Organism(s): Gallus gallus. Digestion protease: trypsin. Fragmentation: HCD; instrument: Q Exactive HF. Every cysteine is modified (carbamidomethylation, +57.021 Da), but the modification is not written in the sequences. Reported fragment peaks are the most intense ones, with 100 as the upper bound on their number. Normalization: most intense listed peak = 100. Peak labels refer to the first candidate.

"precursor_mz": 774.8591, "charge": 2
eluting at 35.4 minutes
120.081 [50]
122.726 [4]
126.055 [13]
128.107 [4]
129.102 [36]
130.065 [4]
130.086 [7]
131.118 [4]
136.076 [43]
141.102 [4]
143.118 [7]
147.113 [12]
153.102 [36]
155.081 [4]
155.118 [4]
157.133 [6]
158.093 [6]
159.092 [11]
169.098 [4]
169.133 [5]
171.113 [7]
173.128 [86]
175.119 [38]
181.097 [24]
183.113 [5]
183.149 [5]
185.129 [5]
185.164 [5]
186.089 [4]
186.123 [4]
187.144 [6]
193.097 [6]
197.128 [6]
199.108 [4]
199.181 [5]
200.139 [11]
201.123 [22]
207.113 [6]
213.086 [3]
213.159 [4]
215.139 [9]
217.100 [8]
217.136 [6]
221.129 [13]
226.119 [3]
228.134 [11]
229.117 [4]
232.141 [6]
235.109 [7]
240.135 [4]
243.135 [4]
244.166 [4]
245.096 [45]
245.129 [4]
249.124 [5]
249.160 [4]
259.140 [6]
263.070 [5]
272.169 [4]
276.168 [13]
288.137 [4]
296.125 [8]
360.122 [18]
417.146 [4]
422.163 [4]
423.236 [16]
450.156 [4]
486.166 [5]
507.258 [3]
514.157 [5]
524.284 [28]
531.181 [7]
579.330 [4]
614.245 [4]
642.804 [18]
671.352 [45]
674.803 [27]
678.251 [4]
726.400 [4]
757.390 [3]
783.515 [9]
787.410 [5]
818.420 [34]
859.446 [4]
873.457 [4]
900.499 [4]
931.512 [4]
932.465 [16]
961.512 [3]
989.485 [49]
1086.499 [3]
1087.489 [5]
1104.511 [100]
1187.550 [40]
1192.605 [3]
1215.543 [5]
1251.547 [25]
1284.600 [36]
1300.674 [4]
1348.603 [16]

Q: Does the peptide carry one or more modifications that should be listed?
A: Yes, it has oxidation on M4.

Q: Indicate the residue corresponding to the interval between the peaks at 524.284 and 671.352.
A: For a gap of 147.068, the match is phenylalanine (F), with residue mass 147.068.

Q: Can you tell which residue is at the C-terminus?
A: That is arginine (R).

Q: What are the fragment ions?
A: F immonium at 120.08 | y1-NH3 at 158.09 | internal-VP-CO at 169.13 | a2 at 173.13 | y1 at 175.12 | b2-H2O at 183.11 | internal-VP at 197.13 | b2 at 201.12 | internal-PM[+15.9949]-CO at 217.10 | internal-FT-CO at 221.13 | internal-PM[+15.9949] at 245.10 | internal-FT at 249.12 | y2-NH3 at 259.14 | internal-M[+15.9949]D at 263.07 | y2 at 276.17 | internal-PM[+15.9949]D at 360.12 | internal-PM[+15.9949]DG at 417.15 | y3 at 423.24 | y4-NH3 at 507.26 | y4 at 524.28 | y11-CH4SO 2+ at 642.80 | y5 at 671.35 | y11 2+ at 674.80 | internal-PM[+15.9949]DGNF at 678.25 | y6 at 818.42 | y7 at 932.47 | y8 at 989.49 | y9-H2O at 1086.50 | y9-NH3 at 1087.49 | y9 at 1104.51 | y10-CH4SO at 1187.55 | y10 at 1251.55 | y11-CH4SO at 1284.60 | y11 at 1348.60

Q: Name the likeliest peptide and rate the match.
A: TVPM[+15.9949]DGNFFTFTR [near certain, 99%]

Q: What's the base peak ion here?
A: m/z 1104.511 = y9; the last 9 residues (DGNFFTFTR), charge 1+.